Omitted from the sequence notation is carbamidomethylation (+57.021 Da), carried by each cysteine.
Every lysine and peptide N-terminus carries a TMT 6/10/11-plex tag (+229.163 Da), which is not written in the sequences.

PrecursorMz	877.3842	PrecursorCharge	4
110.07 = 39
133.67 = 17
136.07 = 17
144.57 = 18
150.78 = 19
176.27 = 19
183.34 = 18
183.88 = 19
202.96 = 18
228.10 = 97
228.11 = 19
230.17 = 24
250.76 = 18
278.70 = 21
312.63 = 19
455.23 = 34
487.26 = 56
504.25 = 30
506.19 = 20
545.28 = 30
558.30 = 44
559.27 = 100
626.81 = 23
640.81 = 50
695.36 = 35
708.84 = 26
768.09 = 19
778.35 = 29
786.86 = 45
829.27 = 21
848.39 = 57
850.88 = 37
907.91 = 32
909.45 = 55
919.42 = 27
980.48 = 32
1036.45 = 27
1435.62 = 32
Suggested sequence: AADAHVDAHYYEQNEQPTGTCAACITGGNR
Confidence: fairly confident
Monoisotopic mass: 3505.5578 Da | Measured neutral mass: 3505.508 Da | Order not shown by the fragments: A1-D3, V6-D7, Y11-E12, E15-Q16, P17-C21, A23-I25, T26-R30
What each peak is:
  559.27 b9²⁺
  848.39 y8
  487.26 b3
  909.45 b7
  640.81 b10²⁺
  786.86 b12²⁺
  558.30 b4
  110.07 immonium H
  850.88 b13²⁺
  695.36 b5
  455.23 b7²⁺
  980.48 b8
  907.91 b14²⁺
  1435.62 y14
  504.25 y5
  1036.45 b16²⁺
  919.42 y9
  230.17 intact tag
  136.07 immonium Y

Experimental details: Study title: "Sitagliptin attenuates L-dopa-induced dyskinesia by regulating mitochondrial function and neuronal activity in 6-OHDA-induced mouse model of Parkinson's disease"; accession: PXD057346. Sample from Mus musculus. Experimental condition: run type: fraction series; material: striatum; mixed conditions: vehicle + L-dopa and sitagliptin + L-dopa; fraction: fraction 11. The peptides come from proteins digested with trypsin. Fragmentation by HCD; spectra measured on Orbitrap Exploris 240.